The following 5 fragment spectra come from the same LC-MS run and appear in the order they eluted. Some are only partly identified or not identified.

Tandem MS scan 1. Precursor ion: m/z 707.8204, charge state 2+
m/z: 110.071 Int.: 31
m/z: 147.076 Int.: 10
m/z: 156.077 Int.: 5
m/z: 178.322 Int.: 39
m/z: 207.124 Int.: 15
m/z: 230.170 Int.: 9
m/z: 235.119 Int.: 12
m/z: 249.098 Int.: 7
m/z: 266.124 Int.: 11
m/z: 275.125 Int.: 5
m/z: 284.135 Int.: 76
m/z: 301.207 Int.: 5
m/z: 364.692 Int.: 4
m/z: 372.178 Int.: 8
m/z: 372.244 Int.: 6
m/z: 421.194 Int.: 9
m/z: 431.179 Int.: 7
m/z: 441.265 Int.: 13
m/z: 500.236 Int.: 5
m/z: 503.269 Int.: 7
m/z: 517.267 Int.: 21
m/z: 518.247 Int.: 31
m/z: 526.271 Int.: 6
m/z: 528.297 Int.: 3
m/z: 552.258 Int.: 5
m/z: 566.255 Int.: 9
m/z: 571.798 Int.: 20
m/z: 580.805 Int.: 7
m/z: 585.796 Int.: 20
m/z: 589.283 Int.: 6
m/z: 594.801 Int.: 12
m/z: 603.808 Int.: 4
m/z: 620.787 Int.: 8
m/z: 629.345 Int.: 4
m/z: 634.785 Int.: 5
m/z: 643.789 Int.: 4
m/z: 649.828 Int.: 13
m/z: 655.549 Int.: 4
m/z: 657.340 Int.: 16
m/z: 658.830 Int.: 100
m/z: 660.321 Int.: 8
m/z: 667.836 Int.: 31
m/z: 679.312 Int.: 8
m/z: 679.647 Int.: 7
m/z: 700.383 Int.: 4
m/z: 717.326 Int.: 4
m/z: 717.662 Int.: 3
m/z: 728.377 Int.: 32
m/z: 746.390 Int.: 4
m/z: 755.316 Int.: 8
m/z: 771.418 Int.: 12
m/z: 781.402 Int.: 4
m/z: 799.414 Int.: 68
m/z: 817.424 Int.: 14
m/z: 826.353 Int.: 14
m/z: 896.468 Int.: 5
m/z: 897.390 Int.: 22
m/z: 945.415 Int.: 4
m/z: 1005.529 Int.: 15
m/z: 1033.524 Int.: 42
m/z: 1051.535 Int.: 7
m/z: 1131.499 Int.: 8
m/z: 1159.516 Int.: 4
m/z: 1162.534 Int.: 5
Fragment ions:
y1 +Q: 147.076
y2 +H: 284.135
y3 +H: 421.194
y4 +P: 518.247
y5 +A: 589.283
y6 +A: 660.321
b1 +[TMT6plex]-A: 301.207
b2 +A: 372.244
b5 +S[Phospho]SE: 755.316
b6 +A: 826.353
b7 +A: 897.390
b9 +PH: 1131.499
b9(2+): 566.255
b10(2+) +H: 634.785
y2-H2O: 266.124
y4-H2O: 500.236
y9-H3PO4: 945.415
b3-H3PO4: 441.265
b4-H3PO4: 528.297
b5-H3PO4: 657.340
b6-H3PO4: 728.377
b7-H3PO4: 799.414
b8-H3PO4: 896.468
b9-H3PO4: 1033.524
b9-H3PO4(2+): 517.267
b10-H3PO4(2+): 585.796
precursor-H3PO4(2+): 658.830
PH-CO internal: 207.124
PH internal: 235.119
HH internal: 275.125
PHH internal: 372.178
imm(H): 110.071
cleaved tag: 230.170
Candidate: [TMT6plex]-AAS[Phospho]SEAAPHHQ
Conf.: probable
Close rivals: [TMT6plex]-AASS[Phospho]EAAPHHQ - unlikely
Localization is not certain.
Molecular formula: C53[13C]4H89N17[15N]O22P; Calculated mass: 1413.6241 Da; Intensity explained: 70%; Neutral mass: 1413.626 Da; Residues whose order the peaks leave open: S3-E5

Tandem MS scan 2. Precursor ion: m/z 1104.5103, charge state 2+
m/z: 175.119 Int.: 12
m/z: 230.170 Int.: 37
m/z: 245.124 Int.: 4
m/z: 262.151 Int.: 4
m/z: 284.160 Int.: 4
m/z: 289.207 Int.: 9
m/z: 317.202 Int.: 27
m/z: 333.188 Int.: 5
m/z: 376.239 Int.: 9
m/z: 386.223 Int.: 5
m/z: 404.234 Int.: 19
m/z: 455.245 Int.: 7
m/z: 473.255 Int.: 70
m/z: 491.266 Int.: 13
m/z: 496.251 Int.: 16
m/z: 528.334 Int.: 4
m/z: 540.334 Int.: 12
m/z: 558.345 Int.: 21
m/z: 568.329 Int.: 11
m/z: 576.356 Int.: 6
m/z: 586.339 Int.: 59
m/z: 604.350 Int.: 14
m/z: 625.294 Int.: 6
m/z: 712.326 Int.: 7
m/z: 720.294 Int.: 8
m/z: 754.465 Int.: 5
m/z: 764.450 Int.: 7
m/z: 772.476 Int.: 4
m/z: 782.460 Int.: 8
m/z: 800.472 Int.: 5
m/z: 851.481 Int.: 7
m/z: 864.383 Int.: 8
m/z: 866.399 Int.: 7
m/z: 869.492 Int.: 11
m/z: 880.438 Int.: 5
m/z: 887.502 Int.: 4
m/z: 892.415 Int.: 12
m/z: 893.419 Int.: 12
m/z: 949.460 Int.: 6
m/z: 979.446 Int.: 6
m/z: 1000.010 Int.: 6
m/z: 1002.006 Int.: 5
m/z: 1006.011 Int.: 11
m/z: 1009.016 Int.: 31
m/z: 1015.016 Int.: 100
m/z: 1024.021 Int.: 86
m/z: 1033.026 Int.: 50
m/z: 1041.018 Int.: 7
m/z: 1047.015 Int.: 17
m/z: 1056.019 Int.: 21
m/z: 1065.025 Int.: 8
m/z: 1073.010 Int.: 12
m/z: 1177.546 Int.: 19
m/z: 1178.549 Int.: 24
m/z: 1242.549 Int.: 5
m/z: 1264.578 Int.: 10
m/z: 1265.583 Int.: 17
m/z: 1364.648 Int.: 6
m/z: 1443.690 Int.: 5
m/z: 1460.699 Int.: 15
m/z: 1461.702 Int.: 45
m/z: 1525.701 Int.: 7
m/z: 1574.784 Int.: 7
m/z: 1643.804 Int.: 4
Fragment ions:
y1 +R: 175.119
y2 +S: 262.151
y3 +A: 333.188
y4 +Y: 496.251
y5 +Q[Deamidated]: 625.294
y6 +S: 712.326
b1 +[TMT6plex]-S: 317.202
b2 +S: 404.234
b3 +S: 491.266
b4 +L: 604.350
b6 +PV: 800.472
b7 +S: 887.502
y2-NH3: 245.124
y8-CH4SO: 892.415
y9-CH4SO: 979.446
b2-H2O: 386.223
b3-H2O: 473.255
b4-H2O: 586.339
b6-H2O: 782.460
b7-H2O: 869.492
a1: 289.207
a2: 376.239
a4: 576.356
a6: 772.476
PVS internal: 284.160
cleaved tag: 230.170
y8-CH4SO+i: 893.419
Candidate: [TMT6plex]-SSSLPVSPT[Phospho]SPM[Oxidation]SQ[Deamidated]YASR
Conf.: likely
Close rivals: [TMT6plex]-SSSLPVSPTS[Phospho]PM[Oxidation]SQYASR isolated at M+1 - unlikely
Neutral mass: 2207.006 Da

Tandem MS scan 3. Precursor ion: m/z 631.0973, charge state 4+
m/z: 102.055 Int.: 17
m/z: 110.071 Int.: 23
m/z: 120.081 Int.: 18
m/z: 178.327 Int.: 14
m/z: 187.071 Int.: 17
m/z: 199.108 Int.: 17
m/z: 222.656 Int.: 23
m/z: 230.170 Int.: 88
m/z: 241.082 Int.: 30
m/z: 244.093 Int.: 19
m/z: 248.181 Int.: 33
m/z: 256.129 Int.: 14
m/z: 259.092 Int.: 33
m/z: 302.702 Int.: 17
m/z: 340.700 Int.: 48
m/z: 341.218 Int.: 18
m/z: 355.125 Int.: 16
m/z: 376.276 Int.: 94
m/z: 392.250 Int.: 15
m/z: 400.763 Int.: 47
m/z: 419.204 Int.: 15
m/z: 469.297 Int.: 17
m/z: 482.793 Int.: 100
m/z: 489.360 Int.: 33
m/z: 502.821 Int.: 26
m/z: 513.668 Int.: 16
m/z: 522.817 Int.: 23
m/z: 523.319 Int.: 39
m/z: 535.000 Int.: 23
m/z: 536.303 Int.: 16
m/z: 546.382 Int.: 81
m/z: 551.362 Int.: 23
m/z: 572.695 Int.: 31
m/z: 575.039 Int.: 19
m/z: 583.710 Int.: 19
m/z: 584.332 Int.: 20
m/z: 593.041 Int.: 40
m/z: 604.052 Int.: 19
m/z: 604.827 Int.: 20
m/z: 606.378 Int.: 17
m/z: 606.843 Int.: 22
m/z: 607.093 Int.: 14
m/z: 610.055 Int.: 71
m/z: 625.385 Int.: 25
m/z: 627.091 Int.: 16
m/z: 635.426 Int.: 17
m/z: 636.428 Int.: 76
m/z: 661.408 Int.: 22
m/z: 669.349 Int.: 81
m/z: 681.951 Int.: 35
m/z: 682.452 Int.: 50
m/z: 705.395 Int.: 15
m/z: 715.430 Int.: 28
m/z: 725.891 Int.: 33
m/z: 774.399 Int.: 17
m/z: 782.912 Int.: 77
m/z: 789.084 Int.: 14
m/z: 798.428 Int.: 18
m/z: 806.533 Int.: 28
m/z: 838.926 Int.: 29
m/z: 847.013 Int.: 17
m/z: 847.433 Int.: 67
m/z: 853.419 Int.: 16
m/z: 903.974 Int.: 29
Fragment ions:
y1 +K[TMT6plex]: 376.276
y2 +L: 489.360
y3 +G: 546.382
y4 +D: 661.408
y6(2+) +FR: 482.793
y8(2+) +ED: 604.827
y9(2+) +E: 669.349
y10(2+) +I: 725.891
y11(2+) +N: 782.912
y12(2+) +E: 847.433
y13(2+) +I: 903.974
b5: 715.430
b8(2+) +IEN: 536.303
y11-NH3(2+): 774.399
y12-NH3(2+): 838.926
b3-NH3: 469.297
b9-NH3(2+): 584.332
DFR internal: 419.204
imm(E): 102.055
imm(F): 120.081
cleaved tag: 230.170
Candidate: K[TMT6plex]AGTQIENIEEDFRDGLK[TMT6plex]
Conf.: probable
Close rivals: [TMT6plex]-KAGTQIENIEEDFRDGLK[TMT6plex] - unlikely
Localization is not certain.
Molecular formula: C104[13C]8H183N27[15N]2O36; Calculated mass: 2520.3590 Da; Intensity explained: 45%; Neutral mass: 2520.360 Da; Residues whose order the peaks leave open: K1-Q5, E11-D12, F13-R14

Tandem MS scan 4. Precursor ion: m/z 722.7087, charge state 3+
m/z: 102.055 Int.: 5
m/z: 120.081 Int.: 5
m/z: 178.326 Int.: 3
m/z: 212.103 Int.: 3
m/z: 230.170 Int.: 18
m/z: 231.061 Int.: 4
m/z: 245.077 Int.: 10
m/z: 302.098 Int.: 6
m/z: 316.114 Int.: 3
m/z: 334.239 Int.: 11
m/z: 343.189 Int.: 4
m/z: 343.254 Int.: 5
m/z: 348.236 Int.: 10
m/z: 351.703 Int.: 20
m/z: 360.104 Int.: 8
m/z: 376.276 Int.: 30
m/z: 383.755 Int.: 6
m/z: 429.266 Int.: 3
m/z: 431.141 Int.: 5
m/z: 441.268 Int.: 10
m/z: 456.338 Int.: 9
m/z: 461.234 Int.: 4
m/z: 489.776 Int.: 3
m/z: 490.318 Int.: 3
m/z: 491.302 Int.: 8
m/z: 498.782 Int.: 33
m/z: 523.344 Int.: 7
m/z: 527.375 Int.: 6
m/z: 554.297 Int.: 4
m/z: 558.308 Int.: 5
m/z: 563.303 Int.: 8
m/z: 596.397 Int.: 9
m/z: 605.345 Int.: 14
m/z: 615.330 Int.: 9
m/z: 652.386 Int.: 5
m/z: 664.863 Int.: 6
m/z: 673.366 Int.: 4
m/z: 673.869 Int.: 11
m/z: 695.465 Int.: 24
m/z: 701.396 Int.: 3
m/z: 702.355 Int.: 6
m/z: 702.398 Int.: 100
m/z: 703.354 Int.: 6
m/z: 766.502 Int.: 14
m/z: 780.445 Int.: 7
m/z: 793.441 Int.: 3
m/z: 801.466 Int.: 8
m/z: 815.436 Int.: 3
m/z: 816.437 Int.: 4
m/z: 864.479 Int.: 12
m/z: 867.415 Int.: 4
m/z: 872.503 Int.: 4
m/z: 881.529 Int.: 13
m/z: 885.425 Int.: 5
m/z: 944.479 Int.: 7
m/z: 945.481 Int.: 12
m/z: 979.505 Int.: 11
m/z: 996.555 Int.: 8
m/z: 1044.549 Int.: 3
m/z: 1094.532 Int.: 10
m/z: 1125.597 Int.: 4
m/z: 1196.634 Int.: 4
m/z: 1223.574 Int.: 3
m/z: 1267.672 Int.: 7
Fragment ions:
y1 +K[TMT6plex]: 376.276
y2 +N[Deamidated]: 491.302
y3 +N: 605.345
y4 +P: 702.398
y4(2+): 351.703
y5 +V: 801.466
y6 +A: 872.503
b1 +[TMT6plex]-L: 343.254
b2 +I: 456.338
b3 +A: 527.375
b5 +S[Phospho]V: 793.441
b6 +A: 864.479
b7 +D: 979.505
b8 +D: 1094.532
b9 +E: 1223.574
y4-NH3(2+): 343.189
b4-H3PO4: 596.397
b5-H3PO4: 695.465
b6-H3PO4: 766.502
b7-H3PO4: 881.529
b8-H3PO4: 996.555
b9-H3PO4: 1125.597
b10-H3PO4: 1196.634
b11-H3PO4: 1267.672
PN internal: 212.103
DD internal: 231.061
DE internal: 245.077
ADD internal: 302.098
DEA internal: 316.114
DDE internal: 360.104
ADDE internal: 431.141
imm(E): 102.055
cleaved tag: 230.170
Candidate: [TMT6plex]-LIAS[Phospho]VADDEAAVPNN[Deamidated]K[TMT6plex]
Conf.: likely
Close rivals: [TMT6plex]-LIAS[Phospho]VADDEAAVPN[Deamidated]NK[TMT6plex] - unlikely
Neutral mass: 2165.104 Da

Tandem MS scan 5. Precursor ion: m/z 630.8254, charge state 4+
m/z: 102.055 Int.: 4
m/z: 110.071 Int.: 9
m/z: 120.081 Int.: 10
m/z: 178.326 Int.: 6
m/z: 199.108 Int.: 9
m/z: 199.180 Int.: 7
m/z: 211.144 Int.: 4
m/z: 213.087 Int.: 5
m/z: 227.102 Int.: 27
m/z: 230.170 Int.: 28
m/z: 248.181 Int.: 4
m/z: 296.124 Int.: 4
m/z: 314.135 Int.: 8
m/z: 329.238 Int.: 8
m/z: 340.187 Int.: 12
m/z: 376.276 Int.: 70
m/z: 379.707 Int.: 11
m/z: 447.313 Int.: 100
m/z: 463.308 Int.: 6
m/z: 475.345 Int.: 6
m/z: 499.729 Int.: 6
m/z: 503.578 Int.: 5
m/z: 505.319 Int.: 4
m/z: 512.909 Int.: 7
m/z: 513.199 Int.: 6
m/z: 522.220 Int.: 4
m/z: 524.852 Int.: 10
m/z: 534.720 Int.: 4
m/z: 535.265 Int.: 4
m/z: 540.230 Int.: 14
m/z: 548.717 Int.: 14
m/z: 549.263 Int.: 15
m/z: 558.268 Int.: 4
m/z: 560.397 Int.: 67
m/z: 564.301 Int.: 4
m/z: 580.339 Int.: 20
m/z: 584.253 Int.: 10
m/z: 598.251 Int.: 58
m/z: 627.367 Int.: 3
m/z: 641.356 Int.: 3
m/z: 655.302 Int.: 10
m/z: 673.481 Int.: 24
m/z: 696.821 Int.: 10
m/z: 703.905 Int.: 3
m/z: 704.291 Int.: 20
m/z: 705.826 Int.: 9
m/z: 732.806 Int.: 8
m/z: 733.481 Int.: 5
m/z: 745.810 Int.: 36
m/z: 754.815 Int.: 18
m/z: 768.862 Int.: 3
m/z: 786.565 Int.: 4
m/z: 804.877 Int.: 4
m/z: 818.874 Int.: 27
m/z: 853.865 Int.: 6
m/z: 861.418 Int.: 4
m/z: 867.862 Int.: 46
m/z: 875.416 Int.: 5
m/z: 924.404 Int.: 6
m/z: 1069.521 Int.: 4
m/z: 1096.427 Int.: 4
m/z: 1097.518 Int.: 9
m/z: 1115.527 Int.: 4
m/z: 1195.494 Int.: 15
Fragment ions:
y1 +K[TMT6plex]: 376.276
y2 +A: 447.313
y3 +L: 560.397
y4 +L: 673.481
y5 +I: 786.565
b6(2+): 513.199
b7 +A: 1096.427
b7(2+): 548.717
b8 +V: 1195.494
b8(2+): 598.251
b10(2+) +PD: 704.291
b11(2+) +T: 754.815
b13(2+) +PQ[Deamidated]: 867.862
b14(2+) +I: 924.404
b4-H3PO4: 641.356
b7-H3PO4(2+): 499.729
b8-H3PO4: 1097.518
b8-H3PO4(2+): 549.263
b10-H3PO4(2+): 655.302
b11-H3PO4(2+): 705.826
b11-H2O(2+): 745.810
b13-H3PO4(2+): 818.874
b14-H3PO4(2+): 875.416
TP internal: 199.108
PD internal: 213.087
PQ[Deamidated] internal: 227.102
PDT-H2O internal: 296.124
PDT internal: 314.135
PQ[Deamidated]I internal: 340.187
PDTPQ[Deamidated] internal: 540.230
imm(E): 102.055
imm(H): 110.071
cleaved tag: 230.170
Candidate: [TMT6plex]-ERGS[Phospho]C[Methylthio]HAVPDTPQ[Deamidated]ILLAK[TMT6plex]
Conf.: probable
Close rivals: n/a
Molecular formula: C100[13C]8H181N26[15N]2O34PS2; Calculated mass: 2519.2683 Da; Intensity explained: 78%; Neutral mass: 2519.272 Da; Residues whose order the peaks leave open: E1-H6, P9-D10, P12-Q13

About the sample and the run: The sample originates from Mus musculus. Experimental condition: strain: C57BL/6J; material: quadriceps muscle; extract: TiO2 phosphopeptide enrichment (acetyl-lysine flow-through); sex: male; mixed groups: young, aged, aged + Corylin, pooled reference. Cleaved with trypsin. Mass spectrometer: Orbitrap Fusion Lumos.